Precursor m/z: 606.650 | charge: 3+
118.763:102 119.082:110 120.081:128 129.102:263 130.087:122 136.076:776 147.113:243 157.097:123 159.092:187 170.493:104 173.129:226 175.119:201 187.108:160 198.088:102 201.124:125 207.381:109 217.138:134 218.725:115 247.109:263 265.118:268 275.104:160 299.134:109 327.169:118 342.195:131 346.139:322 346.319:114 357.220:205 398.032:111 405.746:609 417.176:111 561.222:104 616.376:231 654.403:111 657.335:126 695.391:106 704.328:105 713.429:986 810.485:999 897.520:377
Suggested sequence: EYAASISAQSPPGTAVLR
ID confidence: 0.90
Mods: none; Bond coverage: 5 of 17; Protein match: Protocadherin-16 (DCHS1, Q96JQ0)
Fragment annotation: 810.49 -> y8, 713.43 -> y7, 136.08 -> Y immonium, 405.75 -> y8^2, 897.52 -> y9, 346.14 -> b3-H2O, 265.12 -> a2, 616.38 -> y6, 173.13 -> internal SI-CO, 357.22 -> y7^2, 175.12 -> y1, 275.10 -> b2-H2O, 201.12 -> internal SI, 327.17 -> internal PGTA, 417.18 -> b4-H2O, 704.33 -> b7-H2O

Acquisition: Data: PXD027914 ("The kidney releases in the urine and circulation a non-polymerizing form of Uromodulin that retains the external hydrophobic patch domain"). The analysed material came from Homo sapiens. The peptides come from proteins digested with trypsin. These are HCD spectra.